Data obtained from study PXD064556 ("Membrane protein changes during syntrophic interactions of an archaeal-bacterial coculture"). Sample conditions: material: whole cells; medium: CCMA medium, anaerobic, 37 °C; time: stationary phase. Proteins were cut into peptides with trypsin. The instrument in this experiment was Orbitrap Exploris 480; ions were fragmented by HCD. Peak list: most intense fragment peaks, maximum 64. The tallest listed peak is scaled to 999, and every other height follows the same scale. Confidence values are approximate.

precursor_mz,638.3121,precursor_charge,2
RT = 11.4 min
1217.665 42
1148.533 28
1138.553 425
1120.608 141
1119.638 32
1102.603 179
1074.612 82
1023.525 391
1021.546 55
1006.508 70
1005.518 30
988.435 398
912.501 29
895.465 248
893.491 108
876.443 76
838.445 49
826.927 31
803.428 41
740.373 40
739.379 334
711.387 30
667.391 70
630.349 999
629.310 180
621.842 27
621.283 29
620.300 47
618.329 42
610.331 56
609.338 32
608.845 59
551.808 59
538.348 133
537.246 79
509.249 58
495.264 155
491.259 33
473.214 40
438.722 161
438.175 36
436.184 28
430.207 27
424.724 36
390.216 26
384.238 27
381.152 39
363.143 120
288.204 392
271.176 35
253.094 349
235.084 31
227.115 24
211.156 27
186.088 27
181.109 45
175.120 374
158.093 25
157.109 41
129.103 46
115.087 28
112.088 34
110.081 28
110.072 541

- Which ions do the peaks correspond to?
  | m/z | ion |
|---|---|
| 110.072 | Imm-H |
| 112.088 | Imm-R-NH3 |
| 157.109 | y1-H2O |
| 158.093 | y1-NH3 |
| 175.120 | y1 |
| 186.088 | internal QG |
| 235.084 | b2-H2O |
| 253.094 | b2 |
| 363.143 | b3-H2O |
| 381.152 | b3 |
| 438.175 | b4 |
| 491.259 | y4 |
| 509.249 | a5 |
| 537.246 | b5 |
| 629.310 | prec-H2O 2+ |
| 739.379 | y6 |
| 838.445 | y7 |
| 895.465 | y8 |
| 1005.518 | y9-H2O |
| 1006.508 | y9-NH3 |
| 1023.525 | y9 |
| 1138.553 | y10 |

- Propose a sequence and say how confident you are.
  1. HDQGVTFTSQR | 99%
Probably mixed in: RVQPEEHLLR (2+), giving y2 288.204, b3 384.238, y4 538.348, b5 610.331, y5 667.391, y7 893.491, y8 1021.546, b9 1102.603, y9 1120.608